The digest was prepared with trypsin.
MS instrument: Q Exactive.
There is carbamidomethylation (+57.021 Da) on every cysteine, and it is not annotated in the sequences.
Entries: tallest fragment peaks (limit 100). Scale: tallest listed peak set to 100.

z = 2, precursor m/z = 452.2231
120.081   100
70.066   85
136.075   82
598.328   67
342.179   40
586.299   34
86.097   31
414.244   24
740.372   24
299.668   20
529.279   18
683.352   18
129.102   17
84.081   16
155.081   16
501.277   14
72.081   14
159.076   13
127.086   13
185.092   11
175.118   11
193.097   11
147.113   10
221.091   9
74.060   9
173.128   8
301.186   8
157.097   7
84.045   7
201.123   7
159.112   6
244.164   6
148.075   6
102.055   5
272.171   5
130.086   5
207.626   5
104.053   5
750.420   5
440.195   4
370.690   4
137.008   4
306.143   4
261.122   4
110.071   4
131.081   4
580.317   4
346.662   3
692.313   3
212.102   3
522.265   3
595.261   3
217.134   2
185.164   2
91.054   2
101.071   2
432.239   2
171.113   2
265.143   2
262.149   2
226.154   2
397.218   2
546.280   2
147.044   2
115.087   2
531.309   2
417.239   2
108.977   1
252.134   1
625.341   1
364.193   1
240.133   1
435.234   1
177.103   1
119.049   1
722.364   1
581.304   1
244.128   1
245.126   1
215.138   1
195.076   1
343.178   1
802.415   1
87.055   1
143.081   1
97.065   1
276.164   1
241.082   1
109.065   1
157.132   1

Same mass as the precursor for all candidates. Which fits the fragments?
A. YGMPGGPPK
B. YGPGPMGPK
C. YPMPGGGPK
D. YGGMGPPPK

Choose B, YGPGPMGPK. Number of matched b and y ions: 7 for A, 11 for B, 6 for C and 7 for D.

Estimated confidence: 0.99
Identified fragments: imm(P) = 70.066, imm(Y) = 136.075, y(7)^2+ = 342.179, y(6) = 586.299, y(8) = 740.372, y(5) = 529.279, y(7) = 683.352, y(1)-18 = 129.102, imm(K-17) = 84.081, internal-GP = 155.081, internal-GP-28 = 127.086, a(2) = 193.097, y(1) = 147.113, b(2) = 221.091, y(3) = 301.186, y(2) = 244.164, y(1)-17 = 130.086, imm(M) = 104.053, internal-PGPMG = 440.195, y(8)^2+ = 370.690, internal-GPG = 212.102, y(5)^2+ = 265.143, y(2)-18 = 226.154, internal-PGP = 252.134
Likely co-fragmented peptide: TGFPSPAAR (2+, m/z 452.24): b(2) = 159.076, y(1) = 175.118, b(3) = 306.143, y(4) = 414.244, y(5) = 501.277, y(6) = 598.328, y(8) = 802.415